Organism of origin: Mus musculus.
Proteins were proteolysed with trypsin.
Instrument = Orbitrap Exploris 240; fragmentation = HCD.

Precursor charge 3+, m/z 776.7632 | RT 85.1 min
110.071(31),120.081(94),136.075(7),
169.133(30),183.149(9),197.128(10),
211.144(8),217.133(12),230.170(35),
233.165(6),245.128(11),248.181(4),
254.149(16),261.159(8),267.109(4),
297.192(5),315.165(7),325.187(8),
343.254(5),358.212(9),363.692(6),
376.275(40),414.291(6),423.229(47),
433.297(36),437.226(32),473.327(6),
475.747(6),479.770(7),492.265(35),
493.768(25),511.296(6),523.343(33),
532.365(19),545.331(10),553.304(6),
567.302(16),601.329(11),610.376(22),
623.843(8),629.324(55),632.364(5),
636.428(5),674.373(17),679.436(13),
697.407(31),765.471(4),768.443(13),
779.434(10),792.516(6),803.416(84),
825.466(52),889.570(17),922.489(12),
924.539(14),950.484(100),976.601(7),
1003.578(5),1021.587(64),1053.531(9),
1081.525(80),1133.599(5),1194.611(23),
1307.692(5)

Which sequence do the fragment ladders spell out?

Precursor m/z 776.7632, charge 3+, neutral mass 2327.268 Da.

y series, reading in from the C-terminus, initial value water plus a proton (19.018):
y1 376.275: +357.257 = K(+229.16)
y2 523.343: +147.068 = F
y3 610.376: +87.033 = S
y4 697.407: +87.031 = S
y5 768.443: +71.036 = A
y6 825.466: +57.023 = G
y7 924.539: +99.073 = V
y8 1021.587: +97.048 = P
Final y -> MH+: 1306.69 = a gap, left open

b series, N-terminal residue first, counted from a proton (1.007):
b1 343.254: +342.247 = L/I with the terminal +229.16
b2 414.291: +71.037 = A
b3 545.331: +131.040 = M
b4 674.373: +129.042 = possibly E
b5 803.416: +129.043 = E
b6 950.484: +147.068 = F
b7 1081.525: +131.041 = M
b8 1194.611: +113.086 = L/I
b9 1307.692: +113.081 = L/I

Reading, N- to C-terminus: [TMT6plex]-LAM[gap 129.042]EFMLLPVGASSFK[TMT6plex] (unresolved stretches are given as masses). Read L as L or I.

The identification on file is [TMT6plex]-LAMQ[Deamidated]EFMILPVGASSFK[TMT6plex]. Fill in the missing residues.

- Q[Deamidated]: calculated 129.043, observed 129.042
The whole peptide comes to 2327.267 Da, against 2327.268 measured.

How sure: confident
Fragment ions: imm(F) = 120.08, int. PV-28 = 169.13, int. LP-28 = 183.15, int. PV = 197.13, int. LP = 211.14, cleaved tag = 230.17, int. PVG = 254.15, int. VGAS = 315.17, int. PVGA = 325.19, b1 = 343.25, y1 = 376.28, b2 = 414.29, y8(2+) = 511.30, y2 = 523.34, b3 = 545.33, y3 = 610.38, b4 = 674.37, y4 = 697.41, y5 = 768.44, b5 = 803.42, y6 = 825.47, a6 = 922.49, y7 = 924.54, b6 = 950.48, y8-18 = 1003.58, y8 = 1021.59, a7 = 1053.53, b7 = 1081.53, b8 = 1194.61, b9 = 1307.69